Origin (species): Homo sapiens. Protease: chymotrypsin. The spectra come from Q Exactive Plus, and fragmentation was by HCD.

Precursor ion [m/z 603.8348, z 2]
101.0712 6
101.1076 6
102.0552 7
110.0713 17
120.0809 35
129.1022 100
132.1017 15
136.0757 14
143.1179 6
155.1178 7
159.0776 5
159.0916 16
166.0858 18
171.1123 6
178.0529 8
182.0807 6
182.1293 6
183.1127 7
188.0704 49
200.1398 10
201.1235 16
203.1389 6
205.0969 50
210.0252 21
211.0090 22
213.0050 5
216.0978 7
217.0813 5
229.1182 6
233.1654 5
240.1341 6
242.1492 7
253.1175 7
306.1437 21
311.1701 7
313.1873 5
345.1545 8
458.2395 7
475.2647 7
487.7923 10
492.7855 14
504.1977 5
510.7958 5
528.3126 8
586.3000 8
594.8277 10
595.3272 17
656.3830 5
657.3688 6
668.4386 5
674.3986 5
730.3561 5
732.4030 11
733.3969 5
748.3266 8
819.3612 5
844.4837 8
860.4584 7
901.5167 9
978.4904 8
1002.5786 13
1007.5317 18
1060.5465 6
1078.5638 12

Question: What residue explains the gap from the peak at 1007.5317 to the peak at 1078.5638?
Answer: The two peaks differ by 71.0321; this matches alanine (A), residue mass 71.0371.

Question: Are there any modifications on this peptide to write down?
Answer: Negative.

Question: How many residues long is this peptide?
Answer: Residues: 11.

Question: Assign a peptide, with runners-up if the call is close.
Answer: KAFQKAGLGTW
Estimated confidence: secure
Could also be: none

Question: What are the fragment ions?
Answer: 205.10 (y_1), 120.08 (imm. F), 306.14 (y_2), 1007.53 (y_9), 595.33 (precursor-NH3 2+), 159.09 (imm. W), 492.79 (b_10-H2O 2+), 1002.58 (b_10), 1078.56 (y_10), 732.40 (y_7), 200.14 (b_2), 594.83 (precursor-H2O 2+), 901.52 (b_9), 586.30 (y_6-H2O), 345.15 (y_3-H2O), 183.11 (b_2-NH3), 475.26 (b_4), 860.46 (y_8), 242.15 (internal-AGL), 458.24 (b_4-NH3), 101.07 (imm. Q), 101.11 (a_1), 143.12 (internal-GL-CO), 657.37 (b_6-NH3), 182.13 (b_2-H2O), 171.11 (internal-GL), 1060.55 (y_10-H2O), 674.40 (b_6), 656.38 (b_6-H2O), 159.08 (internal-GT)